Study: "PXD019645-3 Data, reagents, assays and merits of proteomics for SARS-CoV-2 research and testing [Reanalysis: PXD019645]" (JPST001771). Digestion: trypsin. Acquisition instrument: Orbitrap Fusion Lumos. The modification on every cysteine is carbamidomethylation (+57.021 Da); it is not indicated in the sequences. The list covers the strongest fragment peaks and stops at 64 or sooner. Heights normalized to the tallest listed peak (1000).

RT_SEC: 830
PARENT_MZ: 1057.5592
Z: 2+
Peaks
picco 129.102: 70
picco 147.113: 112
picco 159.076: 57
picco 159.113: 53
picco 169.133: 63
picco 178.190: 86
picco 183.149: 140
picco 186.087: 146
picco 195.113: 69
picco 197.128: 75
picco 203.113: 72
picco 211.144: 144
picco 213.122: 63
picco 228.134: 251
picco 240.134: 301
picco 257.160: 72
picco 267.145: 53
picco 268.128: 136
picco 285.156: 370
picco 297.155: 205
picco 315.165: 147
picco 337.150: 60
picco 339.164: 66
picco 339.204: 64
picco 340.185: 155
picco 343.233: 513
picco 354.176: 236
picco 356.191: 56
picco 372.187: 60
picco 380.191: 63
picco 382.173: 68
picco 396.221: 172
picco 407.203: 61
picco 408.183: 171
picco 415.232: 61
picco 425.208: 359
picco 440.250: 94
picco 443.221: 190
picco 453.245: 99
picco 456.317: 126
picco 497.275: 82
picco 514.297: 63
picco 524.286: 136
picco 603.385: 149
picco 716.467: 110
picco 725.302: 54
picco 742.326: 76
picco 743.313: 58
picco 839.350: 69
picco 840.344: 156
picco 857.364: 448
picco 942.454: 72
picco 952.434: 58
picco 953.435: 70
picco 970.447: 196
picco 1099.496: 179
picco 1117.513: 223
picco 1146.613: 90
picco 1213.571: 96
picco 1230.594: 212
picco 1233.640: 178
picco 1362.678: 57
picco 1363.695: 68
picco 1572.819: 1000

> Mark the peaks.
1572.819: y14, 343.233: y3, 285.156: int VQG, 425.208: b5-H2O, 240.134: b3-H2O, 297.155: int SVQ-H2O, 443.221: b5, 1233.640: y11, 340.185: int PLE, 603.385: y5, 315.165: int SVQ, 524.286: b6-H2O, 456.317: y4, 147.113: y1, 716.467: y6, 1146.613: y10, 129.102: y1-H2O, 415.232: a5, 372.187: int SVQG, 1362.678: y12, 159.076: b2

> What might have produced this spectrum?
ASVQGVPLESSNNDIFLPVK
How sure: 98%

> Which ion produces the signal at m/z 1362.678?
The annotation at m/z 1362.678 is y12, which stands for the last 12 residues (ESSNNDIFLPVK), charge 1+.

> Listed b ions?
b2 and b5.

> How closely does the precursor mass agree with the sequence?
theoretical_mz=1057.5600; error=-0.8 ppm.